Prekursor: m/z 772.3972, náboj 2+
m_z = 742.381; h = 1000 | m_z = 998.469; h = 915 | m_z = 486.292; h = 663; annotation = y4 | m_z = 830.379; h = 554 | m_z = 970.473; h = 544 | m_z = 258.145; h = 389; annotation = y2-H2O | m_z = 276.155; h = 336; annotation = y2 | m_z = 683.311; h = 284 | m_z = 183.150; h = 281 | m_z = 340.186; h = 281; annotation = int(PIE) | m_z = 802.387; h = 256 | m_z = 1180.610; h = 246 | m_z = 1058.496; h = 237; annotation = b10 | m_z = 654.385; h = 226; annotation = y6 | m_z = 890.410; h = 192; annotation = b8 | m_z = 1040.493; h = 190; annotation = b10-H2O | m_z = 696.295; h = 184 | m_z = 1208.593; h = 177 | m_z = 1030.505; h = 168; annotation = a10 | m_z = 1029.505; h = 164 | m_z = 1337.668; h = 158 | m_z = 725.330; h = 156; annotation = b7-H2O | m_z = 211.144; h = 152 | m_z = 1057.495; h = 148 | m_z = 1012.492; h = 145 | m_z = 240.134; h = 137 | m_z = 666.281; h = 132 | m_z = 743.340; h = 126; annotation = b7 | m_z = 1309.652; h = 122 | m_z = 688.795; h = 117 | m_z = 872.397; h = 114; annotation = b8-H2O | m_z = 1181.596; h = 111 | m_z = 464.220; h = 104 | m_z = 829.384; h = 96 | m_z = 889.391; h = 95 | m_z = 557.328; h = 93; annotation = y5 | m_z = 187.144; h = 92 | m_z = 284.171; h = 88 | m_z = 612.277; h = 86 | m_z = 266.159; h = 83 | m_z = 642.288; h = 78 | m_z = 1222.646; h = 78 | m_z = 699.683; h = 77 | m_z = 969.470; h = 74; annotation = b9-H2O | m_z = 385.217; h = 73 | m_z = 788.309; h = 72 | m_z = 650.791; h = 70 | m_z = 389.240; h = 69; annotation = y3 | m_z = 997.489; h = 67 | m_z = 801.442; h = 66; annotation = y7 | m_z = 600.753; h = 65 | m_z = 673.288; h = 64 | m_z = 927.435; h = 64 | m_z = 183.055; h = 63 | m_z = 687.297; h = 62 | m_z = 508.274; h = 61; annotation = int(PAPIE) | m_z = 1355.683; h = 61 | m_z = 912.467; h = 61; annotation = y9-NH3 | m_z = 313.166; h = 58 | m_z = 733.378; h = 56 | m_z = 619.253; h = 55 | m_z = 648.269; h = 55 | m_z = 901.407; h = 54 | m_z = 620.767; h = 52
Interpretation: [+26.0157]-C[+57.0215]KVNSGAFPAPIEK
Assignment confidence: outside chance
Neutral mass: 1542.780 Da

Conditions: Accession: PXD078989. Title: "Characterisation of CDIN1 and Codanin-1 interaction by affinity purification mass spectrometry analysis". The sample was prepared from Homo sapiens. The study asks which proteins interact with endogenous CDIN1, a protein mutated in congenital dyserythropoietic anaemia type I, in an erythroid cell line. It also characterises the CDIN1–Codanin-1 complex as an RNA nuclease. Affinity purification mass spectrometry used HUDEP-2 cells with endogenously 3xFLAG-tagged CDIN1, compared against untagged wild-type cells. Recorded for this sample: strain: HUDEP-2. Protein cleavage by trypsin. Precursors were fragmented using HCD; instrument: Q Exactive.